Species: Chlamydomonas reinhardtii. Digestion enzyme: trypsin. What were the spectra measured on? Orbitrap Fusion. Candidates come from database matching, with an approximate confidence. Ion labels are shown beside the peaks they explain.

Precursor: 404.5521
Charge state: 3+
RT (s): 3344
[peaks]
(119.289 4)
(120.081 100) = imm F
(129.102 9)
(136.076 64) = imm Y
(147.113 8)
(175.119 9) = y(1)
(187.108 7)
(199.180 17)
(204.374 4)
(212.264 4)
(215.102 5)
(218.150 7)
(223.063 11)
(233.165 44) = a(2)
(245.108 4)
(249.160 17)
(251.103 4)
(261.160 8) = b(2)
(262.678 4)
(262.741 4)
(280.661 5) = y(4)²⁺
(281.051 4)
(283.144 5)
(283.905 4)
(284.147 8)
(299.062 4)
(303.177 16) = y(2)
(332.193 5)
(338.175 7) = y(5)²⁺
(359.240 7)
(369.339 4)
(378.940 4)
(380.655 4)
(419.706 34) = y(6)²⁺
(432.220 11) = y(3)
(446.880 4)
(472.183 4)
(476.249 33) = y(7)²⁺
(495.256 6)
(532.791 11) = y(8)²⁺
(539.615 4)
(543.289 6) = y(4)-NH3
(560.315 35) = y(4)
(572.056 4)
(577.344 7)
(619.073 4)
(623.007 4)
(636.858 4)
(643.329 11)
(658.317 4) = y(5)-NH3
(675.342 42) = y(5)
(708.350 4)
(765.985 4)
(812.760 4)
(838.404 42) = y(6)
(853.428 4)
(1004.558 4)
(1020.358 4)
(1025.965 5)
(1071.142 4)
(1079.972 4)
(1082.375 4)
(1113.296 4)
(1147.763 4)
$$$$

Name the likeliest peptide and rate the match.
FLIYDKEQR
How sure: near certain, 99%
Other possibilities: n/a